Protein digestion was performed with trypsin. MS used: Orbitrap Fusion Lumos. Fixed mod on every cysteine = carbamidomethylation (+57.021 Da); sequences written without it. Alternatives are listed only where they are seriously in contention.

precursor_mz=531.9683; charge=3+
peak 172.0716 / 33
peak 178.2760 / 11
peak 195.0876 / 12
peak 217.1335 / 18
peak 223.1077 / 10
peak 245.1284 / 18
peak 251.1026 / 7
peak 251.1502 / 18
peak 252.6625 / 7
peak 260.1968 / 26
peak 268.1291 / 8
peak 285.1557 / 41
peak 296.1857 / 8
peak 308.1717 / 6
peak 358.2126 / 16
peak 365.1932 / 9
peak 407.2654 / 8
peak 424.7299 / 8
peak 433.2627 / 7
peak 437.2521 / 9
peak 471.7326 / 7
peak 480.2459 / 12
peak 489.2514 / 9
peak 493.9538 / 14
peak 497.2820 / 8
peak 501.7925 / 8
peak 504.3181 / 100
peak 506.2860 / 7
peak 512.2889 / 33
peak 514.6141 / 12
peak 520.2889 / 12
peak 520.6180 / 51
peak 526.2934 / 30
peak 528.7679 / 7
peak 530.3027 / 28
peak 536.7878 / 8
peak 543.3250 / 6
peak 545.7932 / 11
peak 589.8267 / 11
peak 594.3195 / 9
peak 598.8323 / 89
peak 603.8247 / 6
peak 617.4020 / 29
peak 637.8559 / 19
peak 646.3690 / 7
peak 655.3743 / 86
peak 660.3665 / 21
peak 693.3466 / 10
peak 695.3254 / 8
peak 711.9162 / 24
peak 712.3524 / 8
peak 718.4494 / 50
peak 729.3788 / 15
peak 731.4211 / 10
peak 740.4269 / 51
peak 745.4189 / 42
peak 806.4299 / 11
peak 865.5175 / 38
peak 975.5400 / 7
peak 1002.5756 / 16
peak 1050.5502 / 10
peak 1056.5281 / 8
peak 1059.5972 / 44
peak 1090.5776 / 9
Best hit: NGLLHGHFTLPFLK
ID confidence: firm
Modified residues: none; Elemental formula: C77H116N20O17; Matched intensity: 74%; Measured neutral mass: 1592.883 Da
Peak labels:
peak 172.0716 / 33 (b2)
peak 178.2760 / 11 (?)
peak 195.0876 / 12 (HG internal)
peak 217.1335 / 18 (PF-CO internal)
peak 223.1077 / 10 (?)
peak 245.1284 / 18 (PF internal)
peak 251.1026 / 7 (?)
peak 251.1502 / 18 (LH internal)
peak 252.6625 / 7 (y4++)
peak 260.1968 / 26 (y2)
peak 268.1291 / 8 (b3-NH3)
peak 285.1557 / 41 (b3)
peak 296.1857 / 8 (?)
peak 308.1717 / 6 (LHG internal)
peak 358.2126 / 16 (LPF internal)
peak 365.1932 / 9 (b7++)
peak 407.2654 / 8 (y3)
peak 424.7299 / 8 (?)
peak 433.2627 / 7 (y7++)
peak 437.2521 / 9 (y11+++)
peak 471.7326 / 7 (?)
peak 480.2459 / 12 (b9-H2O++)
peak 489.2514 / 9 (b9++)
peak 493.9538 / 14 (y13+++)
peak 497.2820 / 8 (?)
peak 501.7925 / 8 (y8++)
peak 504.3181 / 100 (y4)
peak 506.2860 / 7 (?)
peak 512.2889 / 33 (?)
peak 514.6141 / 12 (?)
peak 520.2889 / 12 (?)
peak 520.6180 / 51 (?)
peak 526.2934 / 30 (parent-NH3+++)
peak 528.7679 / 7 (?)
peak 530.3027 / 28 (y9++)
peak 536.7878 / 8 (b10-H2O++)
peak 543.3250 / 6 (?)
peak 545.7932 / 11 (b10++)
peak 589.8267 / 11 (y10-H2O++)
peak 594.3195 / 9 (b11++)
peak 598.8323 / 89 (y10++)
peak 603.8247 / 6 (?)
peak 617.4020 / 29 (y5)
peak 637.8559 / 19 (?)
peak 646.3690 / 7 (y11-H2O++)
peak 655.3743 / 86 (y11++)
peak 660.3665 / 21 (?)
peak 693.3466 / 10 (?)
peak 695.3254 / 8 (?)
peak 711.9162 / 24 (y12++)
peak 712.3524 / 8 (b7-NH3)
peak 718.4494 / 50 (y6)
peak 729.3788 / 15 (b7)
peak 731.4211 / 10 (y13-H2O++)
peak 740.4269 / 51 (y13++)
peak 745.4189 / 42 (?)
peak 806.4299 / 11 (?)
peak 865.5175 / 38 (y7)
peak 975.5400 / 7 (?)
peak 1002.5756 / 16 (y8)
peak 1050.5502 / 10 (?)
peak 1056.5281 / 8 (?)
peak 1059.5972 / 44 (y9)
peak 1090.5776 / 9 (b10)